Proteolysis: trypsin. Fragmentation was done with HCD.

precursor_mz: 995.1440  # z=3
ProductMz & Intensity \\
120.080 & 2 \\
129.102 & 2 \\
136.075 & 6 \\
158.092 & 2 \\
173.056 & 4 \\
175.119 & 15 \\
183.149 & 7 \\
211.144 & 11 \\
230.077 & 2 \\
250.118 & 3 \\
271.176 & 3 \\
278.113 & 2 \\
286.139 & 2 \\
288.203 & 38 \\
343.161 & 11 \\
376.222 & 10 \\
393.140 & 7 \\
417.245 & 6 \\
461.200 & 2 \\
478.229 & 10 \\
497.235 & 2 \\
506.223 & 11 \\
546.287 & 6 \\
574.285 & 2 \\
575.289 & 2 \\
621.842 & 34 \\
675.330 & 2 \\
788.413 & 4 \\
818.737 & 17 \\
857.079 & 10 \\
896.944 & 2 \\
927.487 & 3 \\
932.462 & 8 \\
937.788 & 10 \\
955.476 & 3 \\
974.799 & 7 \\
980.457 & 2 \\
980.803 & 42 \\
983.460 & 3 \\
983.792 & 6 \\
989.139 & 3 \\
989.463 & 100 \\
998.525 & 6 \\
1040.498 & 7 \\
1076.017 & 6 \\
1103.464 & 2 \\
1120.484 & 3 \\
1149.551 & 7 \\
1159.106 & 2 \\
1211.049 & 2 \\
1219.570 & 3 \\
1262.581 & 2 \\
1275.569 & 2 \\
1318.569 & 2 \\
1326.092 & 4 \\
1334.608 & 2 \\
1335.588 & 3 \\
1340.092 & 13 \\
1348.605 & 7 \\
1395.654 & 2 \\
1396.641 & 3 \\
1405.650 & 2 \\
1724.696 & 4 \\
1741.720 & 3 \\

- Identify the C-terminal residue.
  Arginine, i.e. R.

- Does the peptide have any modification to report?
  Yes, the peptide carries carbamylation on the N-terminus.

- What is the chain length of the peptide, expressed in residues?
  A total of 25 residues.

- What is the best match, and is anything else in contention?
  [Carbamyl]-ELEDRFASEASGYQDNIARLEEEIR (99%)

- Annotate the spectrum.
  imm. F: 120.080
imm. Y: 136.075
y1-17: 158.092
b1: 173.056
y1: 175.119
internal DN: 230.077
y2-17: 271.176
b2: 286.139
y2: 288.203
internal DNI: 343.161
y3: 417.245
y4: 546.287
y10^2: 621.842
y5: 675.330
y6: 788.413
y22^3: 857.079
y15^2: 896.944
y7-17: 927.487
y16^2: 932.462
y24^3: 937.788
precursor-18^3: 989.139
precursor-17^3: 989.463
y8-17: 998.525
y18^2: 1040.498
y19^2: 1076.017
b9-17: 1103.464
b9: 1120.484
y20^2: 1149.551
b21-17^2: 1211.049
b21^2: 1219.570
b22-17^2: 1275.569
b12: 1335.588
b23-17^2: 1340.092
b23^2: 1348.605
b24-17^2: 1396.641
b15-17: 1724.696
b15: 1741.720